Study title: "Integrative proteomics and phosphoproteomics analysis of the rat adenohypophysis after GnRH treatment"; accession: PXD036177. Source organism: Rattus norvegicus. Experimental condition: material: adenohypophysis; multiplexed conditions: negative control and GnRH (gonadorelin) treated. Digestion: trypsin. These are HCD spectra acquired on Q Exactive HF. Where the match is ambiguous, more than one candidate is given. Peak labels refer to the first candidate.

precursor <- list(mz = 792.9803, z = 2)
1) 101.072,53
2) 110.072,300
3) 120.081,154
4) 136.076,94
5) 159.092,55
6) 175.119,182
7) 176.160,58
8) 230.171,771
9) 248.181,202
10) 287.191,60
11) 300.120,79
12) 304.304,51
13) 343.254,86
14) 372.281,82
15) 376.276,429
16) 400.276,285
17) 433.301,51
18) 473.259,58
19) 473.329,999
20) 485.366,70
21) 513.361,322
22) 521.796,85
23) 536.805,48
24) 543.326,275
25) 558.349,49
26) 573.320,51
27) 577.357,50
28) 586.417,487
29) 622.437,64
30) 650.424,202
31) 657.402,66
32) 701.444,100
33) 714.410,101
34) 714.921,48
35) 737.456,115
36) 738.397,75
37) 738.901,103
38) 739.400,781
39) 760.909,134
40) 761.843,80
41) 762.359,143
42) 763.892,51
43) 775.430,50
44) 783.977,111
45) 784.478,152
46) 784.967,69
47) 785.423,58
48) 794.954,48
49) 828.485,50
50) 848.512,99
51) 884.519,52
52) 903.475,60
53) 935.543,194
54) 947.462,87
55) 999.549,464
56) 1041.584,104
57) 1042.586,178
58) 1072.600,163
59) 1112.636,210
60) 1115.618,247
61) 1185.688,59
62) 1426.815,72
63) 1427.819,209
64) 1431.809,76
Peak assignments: 473.329 [y2], 230.171 [intact tag], 586.417 [y3], 999.549 [b7], 376.276 [y1], 513.361 [b3], 110.072 [H immonium], 400.276 [b2], 1112.636 [b8], 650.424 [b4], 935.543 [y6], 1072.600 [y7], 120.081 [F immonium], 784.478 [p-NH3++], 737.456 [b5], 783.977 [p-H2O++], 701.444 [y4], 848.512 [y5], 372.281 [a2], 485.366 [a3], 287.191 [b1], 1185.688 [y8], 884.519 [b6], 536.805 [y7++]
Putative peptide: (+229.16)-GLLHSFDLPK(+229.16)
Probability correct: 99%
Also possible: n/a
Modified residues: a TMT 6/10/11-plex tag on the N-terminus and a TMT 6/10/11-plex tag on K10
Elemental formula: C69[13C]8H123N15[15N]2O18
Calculated monoisotopic mass: 1583.9441 Da
Matched intensity: 57%
Backbone bonds with an ion: 9 of 9
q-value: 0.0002
Protein: Eukaryotic translation initiation factor 2A (Eif2a, A0A8I6GH40)
Position in protein: 76-85
Order not fixed by the main ion series: none